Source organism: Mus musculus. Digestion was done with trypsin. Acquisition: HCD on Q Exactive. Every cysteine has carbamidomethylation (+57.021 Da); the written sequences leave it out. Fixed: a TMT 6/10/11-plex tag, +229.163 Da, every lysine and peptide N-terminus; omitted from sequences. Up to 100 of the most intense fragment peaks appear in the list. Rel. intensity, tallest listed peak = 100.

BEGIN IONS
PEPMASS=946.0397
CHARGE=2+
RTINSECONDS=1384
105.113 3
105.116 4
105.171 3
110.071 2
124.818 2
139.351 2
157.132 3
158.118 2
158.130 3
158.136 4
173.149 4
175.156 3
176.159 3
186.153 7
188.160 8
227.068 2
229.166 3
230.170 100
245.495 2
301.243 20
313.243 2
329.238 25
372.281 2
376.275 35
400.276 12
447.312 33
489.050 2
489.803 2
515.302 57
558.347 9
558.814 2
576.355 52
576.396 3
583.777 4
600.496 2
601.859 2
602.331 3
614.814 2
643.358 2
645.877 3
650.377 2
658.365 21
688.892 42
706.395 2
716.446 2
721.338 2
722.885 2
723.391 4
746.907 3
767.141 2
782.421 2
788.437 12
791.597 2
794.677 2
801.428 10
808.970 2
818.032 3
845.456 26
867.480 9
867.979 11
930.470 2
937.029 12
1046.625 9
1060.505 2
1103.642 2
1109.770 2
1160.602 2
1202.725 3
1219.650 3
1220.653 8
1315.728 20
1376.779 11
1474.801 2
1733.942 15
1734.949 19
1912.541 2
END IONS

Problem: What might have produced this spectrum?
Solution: VADSSKGPDEAK
Match probability: 99%

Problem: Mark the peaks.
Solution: y1 at 376.28, y2 at 447.31, y3 at 576.36, y5 at 788.44, y6 at 845.46, y7++ at 601.86, y9 at 1376.78, y9++ at 688.89, b1 at 329.24, b2 at 400.28, b3 at 515.30, b4 at 602.33, b6 at 1046.63, b7 at 1103.64, b9 at 1315.73, b9++ at 658.37, b10++ at 722.89, y3-H2O at 558.35, a1 at 301.24, a2 at 372.28, prec-H2O++ at 937.03, tag ion at 230.17, b10++ iso1 at 723.39

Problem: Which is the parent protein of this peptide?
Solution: Heterogeneous nuclear ribonucleoprotein Q (Syncrip, Q7TMK9), residues 112 to 123.